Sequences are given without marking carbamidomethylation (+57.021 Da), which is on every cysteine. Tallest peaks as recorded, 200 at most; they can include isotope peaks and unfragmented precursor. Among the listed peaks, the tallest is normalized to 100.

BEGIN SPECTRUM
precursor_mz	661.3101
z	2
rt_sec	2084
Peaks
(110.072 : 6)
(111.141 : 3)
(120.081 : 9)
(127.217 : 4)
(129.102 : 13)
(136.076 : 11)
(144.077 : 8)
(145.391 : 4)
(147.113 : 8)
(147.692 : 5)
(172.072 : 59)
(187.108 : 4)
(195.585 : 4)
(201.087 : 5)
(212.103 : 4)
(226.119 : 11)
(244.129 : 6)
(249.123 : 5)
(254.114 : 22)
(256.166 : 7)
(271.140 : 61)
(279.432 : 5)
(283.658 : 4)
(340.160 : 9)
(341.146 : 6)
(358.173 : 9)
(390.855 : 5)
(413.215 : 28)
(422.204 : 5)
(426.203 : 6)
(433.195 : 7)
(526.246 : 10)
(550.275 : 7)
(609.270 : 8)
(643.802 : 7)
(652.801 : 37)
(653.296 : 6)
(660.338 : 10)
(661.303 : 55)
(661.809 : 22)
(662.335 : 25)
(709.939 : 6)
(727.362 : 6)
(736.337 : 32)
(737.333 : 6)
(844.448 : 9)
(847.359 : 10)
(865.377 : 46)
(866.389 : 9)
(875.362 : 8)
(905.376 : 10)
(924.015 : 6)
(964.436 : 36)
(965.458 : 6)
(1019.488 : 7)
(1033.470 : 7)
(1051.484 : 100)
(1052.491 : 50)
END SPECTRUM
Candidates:
* NGVSVEGEHHEK - 99%
PTMs: none
Theoretical neutral mass: 1320.6058 Da
Matched intensity: 62%
Backbone bonds with an ion: 8 of 11
Observed mass: 1320.606 Da
Order not fixed by the main ion series: N1-G2, G7-E8, H10-E11
Ion assignments: 1051.484 y(9), 271.140 b(3), 172.072 b(2), 1052.491 y(9) iso1, 865.377 y(7), 652.801 parent-NH3++, 736.337 y(6), 413.215 y(3), 254.114 b(3)-NH3, 129.102 y(1)-H2O, 226.119 int. GVS-H2O, 526.246 y(9)++, 340.160 b(4)-H2O, 358.173 b(4), 147.113 y(1), 144.077 a(2), 1033.470 y(9)-H2O, 433.195 y(7)++, 550.275 y(4), 244.129 int. GVS, 341.146 b(4)-NH3, 110.072 imm H, 187.108 int. VS

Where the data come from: The sample material stems from Homo sapiens. Fragmentation: HCD.